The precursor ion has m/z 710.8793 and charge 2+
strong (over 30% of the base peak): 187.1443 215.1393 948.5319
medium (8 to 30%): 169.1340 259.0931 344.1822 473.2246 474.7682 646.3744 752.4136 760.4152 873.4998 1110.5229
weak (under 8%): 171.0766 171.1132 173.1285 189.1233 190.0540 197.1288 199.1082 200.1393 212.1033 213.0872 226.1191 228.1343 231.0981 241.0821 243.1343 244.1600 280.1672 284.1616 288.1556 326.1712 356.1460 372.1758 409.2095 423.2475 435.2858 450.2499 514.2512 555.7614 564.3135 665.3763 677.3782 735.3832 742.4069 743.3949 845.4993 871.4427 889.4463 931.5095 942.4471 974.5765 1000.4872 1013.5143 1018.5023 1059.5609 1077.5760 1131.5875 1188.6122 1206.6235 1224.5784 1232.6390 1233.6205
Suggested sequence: TLEEPVSTEK[Label:2H(4)]NIG - 99%
Monoisotopic mass: 1419.7395 Da | Share of listed intensity explained: 72% | Backbone bonds with an ion: 7 of 12 | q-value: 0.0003 | Protein match: Protein SCAF11 (SCAF11, Q99590) | Protein positions: 1451-1463
Fragment ions:
a2 187.1443
b2 215.1393
y9 948.5319
b3 344.1822
internal EE 259.0931
y7 752.4136
internal PVSTEK[Label:2H(4)] 646.3744
b4 473.2246
y9++ 474.7682
b2-H2O 197.1288
internal EE-H2O 241.0821
y4 435.2858
y11 1206.6235
internal TE 231.0981
y9-NH3 931.5095
internal PVSTE 514.2512
y10 1077.5760
b3-H2O 326.1712
b11 1232.6390
internal LE 243.1343
internal NI 228.1343
internal VST 288.1556
internal TE-H2O 213.0872
y6 665.3763
y2 189.1233
y10-H2O 1059.5609
y2-H2O 171.1132
y7-NH3 735.3832
internal PVS 284.1616
internal LEE 372.1758
internal NI-CO 200.1393
y11-H2O 1188.6122
internal EEP 356.1460
internal STEK[Label:2H(4)] 450.2499

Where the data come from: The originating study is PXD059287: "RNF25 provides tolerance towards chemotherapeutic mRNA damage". Organism: Homo sapiens. The sample was digested using trypsin. Fragmentation was carried out by HCD, with Q Exactive Plus as the instrument.